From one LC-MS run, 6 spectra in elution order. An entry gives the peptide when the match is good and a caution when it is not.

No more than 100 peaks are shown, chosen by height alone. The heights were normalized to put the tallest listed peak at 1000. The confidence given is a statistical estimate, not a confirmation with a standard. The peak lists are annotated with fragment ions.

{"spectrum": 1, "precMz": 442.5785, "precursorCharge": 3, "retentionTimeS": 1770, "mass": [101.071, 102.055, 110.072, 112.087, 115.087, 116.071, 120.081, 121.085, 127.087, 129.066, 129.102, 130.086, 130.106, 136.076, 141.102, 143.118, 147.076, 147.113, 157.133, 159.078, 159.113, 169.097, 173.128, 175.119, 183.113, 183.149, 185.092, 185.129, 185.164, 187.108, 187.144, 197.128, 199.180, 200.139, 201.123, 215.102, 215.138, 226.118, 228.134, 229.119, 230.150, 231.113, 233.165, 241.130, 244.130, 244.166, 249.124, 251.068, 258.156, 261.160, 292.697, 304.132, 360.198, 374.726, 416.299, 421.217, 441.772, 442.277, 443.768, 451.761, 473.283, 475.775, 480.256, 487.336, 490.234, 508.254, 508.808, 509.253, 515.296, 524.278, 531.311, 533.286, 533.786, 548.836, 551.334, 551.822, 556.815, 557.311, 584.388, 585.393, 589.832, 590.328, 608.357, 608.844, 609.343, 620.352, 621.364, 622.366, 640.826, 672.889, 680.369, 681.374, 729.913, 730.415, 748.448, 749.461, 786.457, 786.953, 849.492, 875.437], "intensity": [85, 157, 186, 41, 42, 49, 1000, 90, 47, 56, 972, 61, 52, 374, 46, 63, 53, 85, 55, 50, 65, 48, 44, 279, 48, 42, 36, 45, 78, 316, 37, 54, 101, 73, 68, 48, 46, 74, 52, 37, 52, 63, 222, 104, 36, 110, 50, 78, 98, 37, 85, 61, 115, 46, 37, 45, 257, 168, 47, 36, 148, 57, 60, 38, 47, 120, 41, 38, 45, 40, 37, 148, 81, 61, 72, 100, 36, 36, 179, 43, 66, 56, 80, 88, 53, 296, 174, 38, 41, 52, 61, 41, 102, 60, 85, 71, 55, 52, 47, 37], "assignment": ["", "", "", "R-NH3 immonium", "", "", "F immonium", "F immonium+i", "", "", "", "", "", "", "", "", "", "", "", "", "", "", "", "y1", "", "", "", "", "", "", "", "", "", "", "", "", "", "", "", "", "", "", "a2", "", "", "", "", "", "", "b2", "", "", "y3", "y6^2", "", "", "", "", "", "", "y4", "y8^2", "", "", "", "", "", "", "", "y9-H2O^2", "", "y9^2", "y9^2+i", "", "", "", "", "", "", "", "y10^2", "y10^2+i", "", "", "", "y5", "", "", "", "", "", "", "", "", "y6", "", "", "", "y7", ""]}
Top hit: FLDTTKFIANR
Probability correct: 99%

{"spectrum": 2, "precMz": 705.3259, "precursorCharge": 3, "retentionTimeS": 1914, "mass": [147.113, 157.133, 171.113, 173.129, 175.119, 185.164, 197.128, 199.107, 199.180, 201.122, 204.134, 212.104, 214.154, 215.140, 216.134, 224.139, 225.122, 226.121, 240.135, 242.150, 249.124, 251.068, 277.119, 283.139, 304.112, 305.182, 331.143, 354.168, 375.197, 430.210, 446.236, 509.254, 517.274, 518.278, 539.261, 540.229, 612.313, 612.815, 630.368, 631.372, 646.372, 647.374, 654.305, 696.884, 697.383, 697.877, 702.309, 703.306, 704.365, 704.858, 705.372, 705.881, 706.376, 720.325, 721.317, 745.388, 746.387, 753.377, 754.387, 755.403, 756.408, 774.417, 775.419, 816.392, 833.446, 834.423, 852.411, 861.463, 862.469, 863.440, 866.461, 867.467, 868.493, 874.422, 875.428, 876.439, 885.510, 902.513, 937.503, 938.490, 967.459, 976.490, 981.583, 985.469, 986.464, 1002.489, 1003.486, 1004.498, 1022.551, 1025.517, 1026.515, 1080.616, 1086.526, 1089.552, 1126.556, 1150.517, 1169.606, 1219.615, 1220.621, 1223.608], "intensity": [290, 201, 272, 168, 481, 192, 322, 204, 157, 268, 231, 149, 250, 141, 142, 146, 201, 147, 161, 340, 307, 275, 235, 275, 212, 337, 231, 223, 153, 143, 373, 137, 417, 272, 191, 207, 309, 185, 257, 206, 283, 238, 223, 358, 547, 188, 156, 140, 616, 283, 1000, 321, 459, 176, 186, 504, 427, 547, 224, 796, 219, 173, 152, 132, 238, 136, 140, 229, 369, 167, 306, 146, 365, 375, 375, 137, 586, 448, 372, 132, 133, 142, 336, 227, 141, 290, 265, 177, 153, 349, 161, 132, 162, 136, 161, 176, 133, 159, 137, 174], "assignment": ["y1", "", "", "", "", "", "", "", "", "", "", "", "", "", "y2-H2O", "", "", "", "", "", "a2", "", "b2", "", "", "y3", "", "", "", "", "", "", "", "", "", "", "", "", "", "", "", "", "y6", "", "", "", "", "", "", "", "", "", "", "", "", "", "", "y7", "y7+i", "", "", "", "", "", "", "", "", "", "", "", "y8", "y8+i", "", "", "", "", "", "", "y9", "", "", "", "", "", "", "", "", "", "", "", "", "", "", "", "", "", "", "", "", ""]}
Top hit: FESESSNNPGQAIVDYAASK
Probability correct: 90%
Likely also present: QLEADYLQM[+15.9949]QEDLAAAER/3 at m/z 704.00, with y1 = 175.119, b2 = 242.150, y3 = 375.197, y4 = 446.236, y5 = 517.274, y7 = 745.388, y8 = 874.422, y9 = 1002.489

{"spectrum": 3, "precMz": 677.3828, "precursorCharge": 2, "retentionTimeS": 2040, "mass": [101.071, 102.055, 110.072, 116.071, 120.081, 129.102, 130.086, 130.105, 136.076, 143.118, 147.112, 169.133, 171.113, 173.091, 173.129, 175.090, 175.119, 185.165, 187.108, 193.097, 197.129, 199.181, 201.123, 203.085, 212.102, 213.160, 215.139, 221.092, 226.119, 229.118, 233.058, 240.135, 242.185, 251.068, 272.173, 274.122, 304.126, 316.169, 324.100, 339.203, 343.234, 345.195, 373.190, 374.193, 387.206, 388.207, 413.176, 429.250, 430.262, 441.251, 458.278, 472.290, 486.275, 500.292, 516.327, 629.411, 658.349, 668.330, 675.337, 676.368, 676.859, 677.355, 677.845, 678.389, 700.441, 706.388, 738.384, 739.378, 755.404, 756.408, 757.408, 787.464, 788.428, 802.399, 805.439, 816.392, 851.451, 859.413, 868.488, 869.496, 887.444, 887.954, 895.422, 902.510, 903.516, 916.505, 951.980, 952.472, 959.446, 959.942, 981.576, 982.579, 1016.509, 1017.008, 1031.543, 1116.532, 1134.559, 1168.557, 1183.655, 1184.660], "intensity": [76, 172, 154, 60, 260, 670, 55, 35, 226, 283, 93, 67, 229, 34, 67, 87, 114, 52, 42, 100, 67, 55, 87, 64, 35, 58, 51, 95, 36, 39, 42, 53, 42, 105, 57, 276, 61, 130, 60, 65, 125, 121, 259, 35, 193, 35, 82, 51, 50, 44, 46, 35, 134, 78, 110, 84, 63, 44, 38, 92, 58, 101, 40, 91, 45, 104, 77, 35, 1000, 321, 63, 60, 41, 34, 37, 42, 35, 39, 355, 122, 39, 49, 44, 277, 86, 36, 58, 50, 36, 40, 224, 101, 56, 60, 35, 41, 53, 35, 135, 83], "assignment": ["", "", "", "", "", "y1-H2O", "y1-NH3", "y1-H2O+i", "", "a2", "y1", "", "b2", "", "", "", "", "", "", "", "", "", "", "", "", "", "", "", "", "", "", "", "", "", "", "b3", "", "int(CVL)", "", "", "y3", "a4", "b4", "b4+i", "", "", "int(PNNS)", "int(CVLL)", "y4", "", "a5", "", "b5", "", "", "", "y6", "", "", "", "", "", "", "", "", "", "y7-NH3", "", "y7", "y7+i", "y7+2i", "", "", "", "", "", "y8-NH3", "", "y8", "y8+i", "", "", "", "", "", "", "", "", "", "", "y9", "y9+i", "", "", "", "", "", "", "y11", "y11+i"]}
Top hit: AVCVLLPNNSPVK
Probability correct: 90%

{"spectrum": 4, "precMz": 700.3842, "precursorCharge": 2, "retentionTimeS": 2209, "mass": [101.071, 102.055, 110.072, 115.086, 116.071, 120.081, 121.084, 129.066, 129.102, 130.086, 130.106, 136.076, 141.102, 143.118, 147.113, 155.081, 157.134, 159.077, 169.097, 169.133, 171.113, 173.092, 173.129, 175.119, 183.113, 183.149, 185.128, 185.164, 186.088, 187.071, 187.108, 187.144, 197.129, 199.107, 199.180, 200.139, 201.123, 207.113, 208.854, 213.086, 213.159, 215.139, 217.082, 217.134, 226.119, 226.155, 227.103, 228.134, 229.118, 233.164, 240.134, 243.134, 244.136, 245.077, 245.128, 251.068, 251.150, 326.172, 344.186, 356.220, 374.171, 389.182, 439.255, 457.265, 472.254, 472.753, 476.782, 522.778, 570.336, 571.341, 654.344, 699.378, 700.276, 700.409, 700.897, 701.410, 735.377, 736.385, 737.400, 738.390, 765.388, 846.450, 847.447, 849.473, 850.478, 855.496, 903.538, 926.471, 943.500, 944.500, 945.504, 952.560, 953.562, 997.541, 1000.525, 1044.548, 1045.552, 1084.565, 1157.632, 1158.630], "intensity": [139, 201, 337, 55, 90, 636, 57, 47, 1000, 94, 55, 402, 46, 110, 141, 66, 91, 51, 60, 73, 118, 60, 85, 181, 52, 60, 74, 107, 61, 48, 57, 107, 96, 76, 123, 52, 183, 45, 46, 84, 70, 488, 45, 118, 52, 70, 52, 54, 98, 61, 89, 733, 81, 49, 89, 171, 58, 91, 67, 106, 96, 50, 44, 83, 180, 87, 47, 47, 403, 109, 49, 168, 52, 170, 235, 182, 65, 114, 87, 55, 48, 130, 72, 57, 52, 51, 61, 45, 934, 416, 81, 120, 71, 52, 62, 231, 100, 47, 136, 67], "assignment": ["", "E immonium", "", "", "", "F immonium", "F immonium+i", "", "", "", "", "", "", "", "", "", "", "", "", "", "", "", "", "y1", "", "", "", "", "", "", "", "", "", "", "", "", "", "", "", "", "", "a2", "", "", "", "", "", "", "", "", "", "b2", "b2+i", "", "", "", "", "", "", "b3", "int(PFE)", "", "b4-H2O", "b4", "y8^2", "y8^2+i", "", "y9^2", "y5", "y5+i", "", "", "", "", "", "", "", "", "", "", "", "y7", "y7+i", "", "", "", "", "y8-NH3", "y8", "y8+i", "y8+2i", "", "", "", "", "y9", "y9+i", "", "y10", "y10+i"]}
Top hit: IEITPFEPAINR
Probability correct: 85%

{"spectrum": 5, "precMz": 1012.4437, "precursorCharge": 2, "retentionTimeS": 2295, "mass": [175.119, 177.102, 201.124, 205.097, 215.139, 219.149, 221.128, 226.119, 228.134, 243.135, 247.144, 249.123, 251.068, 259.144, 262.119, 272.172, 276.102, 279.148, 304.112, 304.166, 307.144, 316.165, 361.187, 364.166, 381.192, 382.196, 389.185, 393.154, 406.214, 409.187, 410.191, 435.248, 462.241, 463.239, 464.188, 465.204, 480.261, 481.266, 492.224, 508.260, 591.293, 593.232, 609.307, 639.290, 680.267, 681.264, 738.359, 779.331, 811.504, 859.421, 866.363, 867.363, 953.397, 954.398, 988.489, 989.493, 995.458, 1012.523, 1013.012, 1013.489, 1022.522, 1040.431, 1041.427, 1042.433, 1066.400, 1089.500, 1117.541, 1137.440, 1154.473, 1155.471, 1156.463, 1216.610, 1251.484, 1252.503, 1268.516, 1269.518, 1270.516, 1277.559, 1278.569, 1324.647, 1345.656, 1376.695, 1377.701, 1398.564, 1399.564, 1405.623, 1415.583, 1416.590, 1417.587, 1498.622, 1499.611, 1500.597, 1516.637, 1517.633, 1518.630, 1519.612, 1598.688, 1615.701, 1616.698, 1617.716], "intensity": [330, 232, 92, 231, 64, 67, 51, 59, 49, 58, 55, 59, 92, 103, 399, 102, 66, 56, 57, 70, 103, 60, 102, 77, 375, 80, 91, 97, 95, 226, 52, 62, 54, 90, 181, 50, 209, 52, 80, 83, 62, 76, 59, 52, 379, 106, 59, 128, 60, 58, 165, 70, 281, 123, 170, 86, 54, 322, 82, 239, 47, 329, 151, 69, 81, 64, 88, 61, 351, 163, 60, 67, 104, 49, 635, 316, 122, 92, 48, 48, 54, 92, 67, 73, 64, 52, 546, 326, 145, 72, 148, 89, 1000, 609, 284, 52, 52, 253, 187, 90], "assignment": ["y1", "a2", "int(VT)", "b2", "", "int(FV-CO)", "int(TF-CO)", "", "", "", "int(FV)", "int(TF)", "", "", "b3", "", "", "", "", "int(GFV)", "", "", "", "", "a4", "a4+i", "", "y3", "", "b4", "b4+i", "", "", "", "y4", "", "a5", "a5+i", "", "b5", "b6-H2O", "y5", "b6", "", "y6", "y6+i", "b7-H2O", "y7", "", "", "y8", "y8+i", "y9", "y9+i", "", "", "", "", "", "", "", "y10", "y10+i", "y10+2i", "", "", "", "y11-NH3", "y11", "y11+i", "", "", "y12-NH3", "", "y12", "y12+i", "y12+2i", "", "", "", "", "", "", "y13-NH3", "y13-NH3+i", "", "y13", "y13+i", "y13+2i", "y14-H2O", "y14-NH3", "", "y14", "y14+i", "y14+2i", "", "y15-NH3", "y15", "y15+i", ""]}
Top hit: GFGFVTFNNSSSVSEACDR
Probability correct: 90%

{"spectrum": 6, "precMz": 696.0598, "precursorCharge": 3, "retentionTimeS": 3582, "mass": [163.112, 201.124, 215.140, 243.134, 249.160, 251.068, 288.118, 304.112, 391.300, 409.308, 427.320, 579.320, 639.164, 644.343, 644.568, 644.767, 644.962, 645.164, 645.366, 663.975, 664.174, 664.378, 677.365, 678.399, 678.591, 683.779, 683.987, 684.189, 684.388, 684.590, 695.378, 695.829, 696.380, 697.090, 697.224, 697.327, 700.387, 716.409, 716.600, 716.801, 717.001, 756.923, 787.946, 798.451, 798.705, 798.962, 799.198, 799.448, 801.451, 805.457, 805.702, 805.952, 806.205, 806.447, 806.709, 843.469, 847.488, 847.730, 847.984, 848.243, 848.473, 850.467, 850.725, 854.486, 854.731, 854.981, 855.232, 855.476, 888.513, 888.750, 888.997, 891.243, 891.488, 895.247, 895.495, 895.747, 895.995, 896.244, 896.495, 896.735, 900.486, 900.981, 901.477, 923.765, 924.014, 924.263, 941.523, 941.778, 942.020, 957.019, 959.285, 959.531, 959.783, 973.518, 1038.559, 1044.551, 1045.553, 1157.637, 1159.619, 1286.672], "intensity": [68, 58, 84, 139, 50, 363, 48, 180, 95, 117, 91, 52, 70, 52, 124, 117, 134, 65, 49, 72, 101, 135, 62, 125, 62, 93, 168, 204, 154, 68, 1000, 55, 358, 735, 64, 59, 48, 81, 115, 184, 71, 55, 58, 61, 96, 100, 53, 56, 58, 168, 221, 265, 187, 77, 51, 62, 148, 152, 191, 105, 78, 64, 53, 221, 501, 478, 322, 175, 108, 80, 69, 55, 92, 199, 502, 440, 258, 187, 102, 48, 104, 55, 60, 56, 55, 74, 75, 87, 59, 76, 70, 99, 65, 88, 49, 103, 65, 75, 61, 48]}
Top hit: no confident match

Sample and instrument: Material from Pocillopora acuta was analysed. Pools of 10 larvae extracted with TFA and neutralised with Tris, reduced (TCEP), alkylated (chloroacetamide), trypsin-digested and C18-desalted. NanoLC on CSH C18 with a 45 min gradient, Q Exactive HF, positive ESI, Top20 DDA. enzyme=trypsin. Fragment spectra were generated by HCD and measured on Q Exactive HF.